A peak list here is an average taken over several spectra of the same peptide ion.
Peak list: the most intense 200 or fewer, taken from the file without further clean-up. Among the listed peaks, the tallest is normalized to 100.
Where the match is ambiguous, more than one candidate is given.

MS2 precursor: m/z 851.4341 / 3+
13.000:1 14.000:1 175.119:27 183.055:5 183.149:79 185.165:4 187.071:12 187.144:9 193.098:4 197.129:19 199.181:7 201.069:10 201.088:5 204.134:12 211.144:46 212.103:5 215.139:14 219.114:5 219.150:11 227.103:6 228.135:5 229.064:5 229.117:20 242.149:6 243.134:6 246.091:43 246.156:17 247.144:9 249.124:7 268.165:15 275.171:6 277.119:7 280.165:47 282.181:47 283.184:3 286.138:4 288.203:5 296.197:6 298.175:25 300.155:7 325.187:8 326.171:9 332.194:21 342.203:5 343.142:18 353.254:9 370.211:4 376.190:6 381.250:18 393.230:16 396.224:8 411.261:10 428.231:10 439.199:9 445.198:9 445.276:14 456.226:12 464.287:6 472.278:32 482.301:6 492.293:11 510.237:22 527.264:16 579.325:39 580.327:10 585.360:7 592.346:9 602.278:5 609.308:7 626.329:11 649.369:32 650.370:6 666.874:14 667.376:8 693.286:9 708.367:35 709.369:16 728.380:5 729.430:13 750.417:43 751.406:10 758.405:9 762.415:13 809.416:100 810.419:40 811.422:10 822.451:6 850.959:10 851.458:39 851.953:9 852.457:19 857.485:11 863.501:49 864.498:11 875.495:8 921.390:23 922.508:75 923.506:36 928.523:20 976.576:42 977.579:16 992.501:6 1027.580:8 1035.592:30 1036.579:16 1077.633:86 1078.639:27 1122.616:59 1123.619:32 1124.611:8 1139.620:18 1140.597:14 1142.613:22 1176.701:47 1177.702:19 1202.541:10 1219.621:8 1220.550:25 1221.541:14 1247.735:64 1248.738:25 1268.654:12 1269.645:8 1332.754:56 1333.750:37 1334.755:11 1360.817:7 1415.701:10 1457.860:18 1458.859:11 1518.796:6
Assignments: 175.119: y1 +R, 246.156: y2 +A, 393.230: y3 +F, 492.293: y4 +V, 579.325: y5 +S, 708.367: y6 +E, 809.416: y7 +T, 922.508: y8 +I, 1035.592: y9 +L, 1122.616: y10 +S, 1332.754: y12 +PL, 666.874: y12 2+, 921.390: b8, 1220.550: b11 +LGE, 751.406: y14-NH3 2+, 1202.541: b11-H2O, 280.165: PLS-H2O internal, 286.138: DLG internal, 298.175: PLS internal, 300.155: LGE internal, 411.261: PLSL internal, 580.327: y5 isotope, 667.376: y12 2+ isotope, 709.369: y6 isotope, 810.419: y7 isotope, 811.422: y7 2nd isotope, 923.506: y8 isotope, 1036.579: y9 isotope, 1123.619: y10 isotope, 1124.611: y10 2nd isotope, 1221.541: b11 isotope, 1333.750: y12 isotope, 1334.755: y12 2nd isotope
Proposed sequence: WTSQSAL[Dioxidation]DLGEPLSLITESVFAR (confidence 99%)
PTMs: dioxidation on L7
Formula: C113H178N28O39
Calculated monoisotopic mass: 2551.2806 Da
Taxon: Escherichia coli

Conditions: This one is from Escherichia coli. Spectra were acquired by HCD fragmentation.